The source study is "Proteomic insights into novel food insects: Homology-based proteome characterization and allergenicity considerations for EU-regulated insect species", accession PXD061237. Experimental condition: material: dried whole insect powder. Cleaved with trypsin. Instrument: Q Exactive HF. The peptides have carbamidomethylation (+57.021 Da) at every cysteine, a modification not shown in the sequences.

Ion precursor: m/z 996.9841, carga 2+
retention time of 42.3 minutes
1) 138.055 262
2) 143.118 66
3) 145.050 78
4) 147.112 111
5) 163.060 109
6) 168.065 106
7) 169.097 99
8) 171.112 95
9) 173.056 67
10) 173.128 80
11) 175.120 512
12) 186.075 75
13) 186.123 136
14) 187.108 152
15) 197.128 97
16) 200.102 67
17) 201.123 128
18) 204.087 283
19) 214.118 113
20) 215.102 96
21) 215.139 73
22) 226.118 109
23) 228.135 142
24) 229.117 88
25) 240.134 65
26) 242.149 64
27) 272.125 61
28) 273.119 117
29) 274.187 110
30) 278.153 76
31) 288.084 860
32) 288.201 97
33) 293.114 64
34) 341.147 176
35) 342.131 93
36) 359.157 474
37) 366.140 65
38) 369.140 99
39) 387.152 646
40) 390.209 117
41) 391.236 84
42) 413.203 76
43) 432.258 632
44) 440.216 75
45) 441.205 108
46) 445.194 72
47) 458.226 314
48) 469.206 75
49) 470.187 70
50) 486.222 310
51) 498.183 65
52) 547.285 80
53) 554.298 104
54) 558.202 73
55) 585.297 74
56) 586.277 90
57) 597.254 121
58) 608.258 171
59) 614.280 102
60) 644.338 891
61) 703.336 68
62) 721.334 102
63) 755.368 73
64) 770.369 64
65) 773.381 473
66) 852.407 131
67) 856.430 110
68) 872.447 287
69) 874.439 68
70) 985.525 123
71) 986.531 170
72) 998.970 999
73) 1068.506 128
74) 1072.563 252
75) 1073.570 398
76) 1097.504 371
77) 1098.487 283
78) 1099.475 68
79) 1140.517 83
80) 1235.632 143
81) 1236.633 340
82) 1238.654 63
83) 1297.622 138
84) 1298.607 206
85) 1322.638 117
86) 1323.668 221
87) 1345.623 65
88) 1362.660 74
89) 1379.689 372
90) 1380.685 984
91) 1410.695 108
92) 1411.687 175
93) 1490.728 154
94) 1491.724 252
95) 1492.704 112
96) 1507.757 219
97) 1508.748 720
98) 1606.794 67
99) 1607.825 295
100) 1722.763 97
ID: DGDVVQGSYSLVEPDGSIR
Match probability: 0.99
Alternative assignments: -
Modified residues: none; Molecular formula: C84H133N23O33; Calculated mass: 1991.9436 Da; Precursor mass error: +5.0 ppm; Bonds covered: 15 of 18; From protein: Cuticle protein 21 (ACP21, P81225); Location: 90-108; Measured neutral mass: 1991.954 Da; Order not shown by the fragments: D1-G2, G7-S8, G16-S17
Ion assignments: b2 at 173.056, y1 at 175.120, internal GDV at 272.125, internal QGS at 273.119, b3 at 288.084, y2 at 288.201, internal EPD at 342.131, a4 at 359.157, b4-H2O at 369.140, b4 at 387.152, y4 at 432.258, a5 at 458.226, b5 at 486.222, y5 at 547.285, b6-NH3 at 597.254, b6 at 614.280, y6 at 644.338, y7-H2O at 755.368, y7 at 773.381, y8 at 872.447, y9 at 985.525, y10 at 1072.563, y11 at 1235.632, y13-NH3 at 1362.660, y13 at 1379.689, y14-NH3 at 1490.728, y14-NH3+i at 1491.724, y14 at 1507.757, y15 at 1606.794